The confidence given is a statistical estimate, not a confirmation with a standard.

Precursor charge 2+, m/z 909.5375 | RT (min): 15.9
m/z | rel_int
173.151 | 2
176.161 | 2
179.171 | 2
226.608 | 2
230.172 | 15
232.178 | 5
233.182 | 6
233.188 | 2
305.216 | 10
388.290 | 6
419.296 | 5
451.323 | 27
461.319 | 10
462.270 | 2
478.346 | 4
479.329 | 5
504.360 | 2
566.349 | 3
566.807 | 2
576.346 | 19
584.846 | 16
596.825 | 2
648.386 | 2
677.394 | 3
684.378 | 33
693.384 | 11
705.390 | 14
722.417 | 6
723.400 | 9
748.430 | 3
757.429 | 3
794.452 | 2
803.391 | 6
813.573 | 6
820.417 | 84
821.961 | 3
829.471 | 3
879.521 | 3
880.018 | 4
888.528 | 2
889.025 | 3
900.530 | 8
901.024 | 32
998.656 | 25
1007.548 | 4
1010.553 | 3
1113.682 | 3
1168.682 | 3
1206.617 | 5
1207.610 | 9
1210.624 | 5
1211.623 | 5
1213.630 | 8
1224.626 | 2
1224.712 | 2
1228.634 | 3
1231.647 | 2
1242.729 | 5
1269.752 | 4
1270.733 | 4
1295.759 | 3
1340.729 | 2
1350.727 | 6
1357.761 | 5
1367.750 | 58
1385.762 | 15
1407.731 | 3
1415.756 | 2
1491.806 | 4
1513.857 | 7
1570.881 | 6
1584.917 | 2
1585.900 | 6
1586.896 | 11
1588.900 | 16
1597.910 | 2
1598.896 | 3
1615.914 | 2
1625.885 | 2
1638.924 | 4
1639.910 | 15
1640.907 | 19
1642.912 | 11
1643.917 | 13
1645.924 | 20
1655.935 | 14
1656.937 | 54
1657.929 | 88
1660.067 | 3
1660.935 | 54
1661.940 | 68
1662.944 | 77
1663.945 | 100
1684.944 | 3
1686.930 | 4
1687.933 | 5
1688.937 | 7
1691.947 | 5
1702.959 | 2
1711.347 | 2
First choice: [+304.2071]-RDEDK[+304.2071]DK[+304.2071] (confidence 0.99)
PTMs: a TMTpro tag on the N-terminus, a TMTpro tag on K5 and a TMTpro tag on K7
Molecular formula: C59[13C]21H135N15[15N]6O25
Monoisotopic mass: 1817.0465 Da
Bonds covered: 6 of 6
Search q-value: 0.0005
Taxon: Mus musculus
Measured neutral mass: 1817.060 Da
Fragment annotation: 451.32 is y1, 566.35 is y2, 998.66 is y3, 1113.68 is y4, 1242.73 is y5, 1357.76 is y6, 461.32 is b1, 576.35 is b2, 705.39 is b3, 820.42 is b4, 1367.75 is b6, 684.38 is b6²⁺, 1224.71 is y5-H2O, 1340.73 is y6-NH3, 803.39 is b4-NH3, 1350.73 is b6-NH3, 677.39 is a3, 900.53 is parent-H2O²⁺, 901.02 is parent-NH3²⁺, 305.22 is intact tag

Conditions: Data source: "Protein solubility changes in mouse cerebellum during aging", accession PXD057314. Taxon: Mus musculus. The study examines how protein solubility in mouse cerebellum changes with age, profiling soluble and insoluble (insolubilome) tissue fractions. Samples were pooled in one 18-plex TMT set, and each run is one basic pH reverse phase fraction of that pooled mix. Conditions of this sample: run type: fraction series; material: cerebellum; fraction: 64. Cleavage enzyme: trypsin. Instrument: Orbitrap Exploris 480 (fragmentation by HCD).